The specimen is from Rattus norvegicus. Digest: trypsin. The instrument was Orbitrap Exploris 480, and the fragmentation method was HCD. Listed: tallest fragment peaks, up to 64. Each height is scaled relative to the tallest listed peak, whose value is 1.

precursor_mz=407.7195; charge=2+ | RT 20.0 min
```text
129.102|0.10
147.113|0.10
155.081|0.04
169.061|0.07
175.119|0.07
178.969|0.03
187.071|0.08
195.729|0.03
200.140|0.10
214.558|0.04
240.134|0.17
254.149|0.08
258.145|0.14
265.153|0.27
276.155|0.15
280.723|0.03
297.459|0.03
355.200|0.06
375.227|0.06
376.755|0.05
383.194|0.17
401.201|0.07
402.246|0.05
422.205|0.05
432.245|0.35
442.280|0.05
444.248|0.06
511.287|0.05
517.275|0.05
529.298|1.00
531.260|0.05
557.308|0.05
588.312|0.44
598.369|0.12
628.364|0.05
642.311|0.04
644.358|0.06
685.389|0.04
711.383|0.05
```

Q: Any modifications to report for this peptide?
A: The answer is no.

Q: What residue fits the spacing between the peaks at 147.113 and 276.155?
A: The gap amounts to 129.042; the matching residue is glutamate (E) at residue mass 129.043.

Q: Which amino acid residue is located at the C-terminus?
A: Lysine, symbol K.

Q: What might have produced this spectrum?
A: EGVPGVEK - 99%

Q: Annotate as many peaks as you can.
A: y1 (147.11); y2 (276.16); y3 (375.23); y4 (432.25); y5 (529.30); y5^2 (265.15); y6 (628.36); y7 (685.39); b2 (187.07); b4 (383.19); y1-H2O (129.10); y5-H2O (511.29); b2-H2O (169.06); b5-H2O (422.21); a3 (258.15); a4 (355.20); int. PG (155.08); int. GVP (254.15)

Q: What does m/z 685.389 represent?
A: m/z 685.389 = y7; the last 7 residues (GVPGVEK), charge 1+.

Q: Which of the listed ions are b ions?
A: b2 and b4.